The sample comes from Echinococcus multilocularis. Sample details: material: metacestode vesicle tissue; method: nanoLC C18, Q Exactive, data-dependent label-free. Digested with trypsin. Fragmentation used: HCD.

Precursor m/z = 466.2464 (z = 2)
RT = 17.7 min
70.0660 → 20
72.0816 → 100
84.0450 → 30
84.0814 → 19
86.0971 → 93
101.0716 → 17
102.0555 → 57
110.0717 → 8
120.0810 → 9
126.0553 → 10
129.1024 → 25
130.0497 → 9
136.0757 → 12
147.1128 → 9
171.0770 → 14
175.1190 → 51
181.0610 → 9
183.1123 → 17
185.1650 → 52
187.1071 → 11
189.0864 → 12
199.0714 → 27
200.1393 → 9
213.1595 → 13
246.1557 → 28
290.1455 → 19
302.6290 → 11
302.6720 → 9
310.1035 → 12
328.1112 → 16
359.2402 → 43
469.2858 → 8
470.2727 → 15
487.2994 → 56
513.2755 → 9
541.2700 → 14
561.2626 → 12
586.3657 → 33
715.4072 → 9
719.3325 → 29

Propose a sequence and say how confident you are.
  ESEVQLAR [99%]

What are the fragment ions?
175.1190: y1 | 246.1557: y2 | 359.2402: y3 | 487.2994: y4 | 586.3657: y5 | 715.4072: y6 | 469.2858: y4-18 | 470.2727: y4-17 | 199.0714: b2-18 | 328.1112: b3-18 | 102.0555: a1 | 189.0864: a2 | 72.0816: immonium V | 84.0450: immonium E-18 | 86.0971: immonium L/I | 101.0716: immonium Q

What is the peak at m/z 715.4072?
The ion y6 accounts for m/z 715.4072: the last 6 residues (EVQLAR), charge 1+.